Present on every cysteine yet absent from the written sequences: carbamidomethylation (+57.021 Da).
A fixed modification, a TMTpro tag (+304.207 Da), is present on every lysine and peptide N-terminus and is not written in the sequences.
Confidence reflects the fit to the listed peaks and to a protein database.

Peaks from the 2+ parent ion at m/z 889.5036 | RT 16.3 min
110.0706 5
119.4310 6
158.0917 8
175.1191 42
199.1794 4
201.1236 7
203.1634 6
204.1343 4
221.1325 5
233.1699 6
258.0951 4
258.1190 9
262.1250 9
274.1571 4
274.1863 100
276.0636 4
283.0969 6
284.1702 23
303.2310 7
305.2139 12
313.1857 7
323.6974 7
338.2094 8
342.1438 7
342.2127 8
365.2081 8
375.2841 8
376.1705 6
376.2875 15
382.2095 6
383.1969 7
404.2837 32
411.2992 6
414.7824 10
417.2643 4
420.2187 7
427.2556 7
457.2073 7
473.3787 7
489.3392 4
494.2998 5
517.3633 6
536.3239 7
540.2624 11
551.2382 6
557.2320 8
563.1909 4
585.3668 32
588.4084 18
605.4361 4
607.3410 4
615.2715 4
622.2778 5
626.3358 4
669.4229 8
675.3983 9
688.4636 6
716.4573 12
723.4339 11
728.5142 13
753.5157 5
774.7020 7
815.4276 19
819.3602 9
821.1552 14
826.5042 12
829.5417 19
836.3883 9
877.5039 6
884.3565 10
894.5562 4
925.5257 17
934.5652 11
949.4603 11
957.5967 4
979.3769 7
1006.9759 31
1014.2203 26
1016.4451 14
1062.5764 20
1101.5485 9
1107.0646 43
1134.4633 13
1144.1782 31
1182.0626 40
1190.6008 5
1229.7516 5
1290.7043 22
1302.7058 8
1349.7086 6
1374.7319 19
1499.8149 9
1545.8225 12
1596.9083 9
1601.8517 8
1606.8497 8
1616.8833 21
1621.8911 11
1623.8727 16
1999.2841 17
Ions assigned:
y1-NH3 158.09
y1 175.12
y2 274.19
intact tag 305.21
int LAQ 313.19
a1 376.29
b1 404.28
b2 517.36
b3 588.41
a4 688.46
b4 716.46
y7-NH3 819.36
b5 829.54
y7 836.39
y8 949.46
y10 1190.60
b9 1229.75
y12 1374.73
Possible peptides:
* VLAQLLGMVCDVR [0.99]
Mods: only the fixed ones | Theoretical neutral mass: 1776.9915 Da | Precursor mass error: +0.7 ppm | Bond coverage: 9 of 12

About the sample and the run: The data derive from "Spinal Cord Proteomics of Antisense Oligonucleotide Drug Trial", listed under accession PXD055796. Species: Homo sapiens. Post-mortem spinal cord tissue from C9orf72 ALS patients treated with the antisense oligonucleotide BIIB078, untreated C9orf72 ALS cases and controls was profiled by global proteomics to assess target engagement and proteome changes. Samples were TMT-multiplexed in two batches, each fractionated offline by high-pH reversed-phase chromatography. Experimental condition: run type: fraction series; material: spinal cord tissue; extract: high-pH reversed-phase peptide fraction; fraction: 57. Protease used: trypsin. MS2 spectra: HCD, acquired on Orbitrap Astral.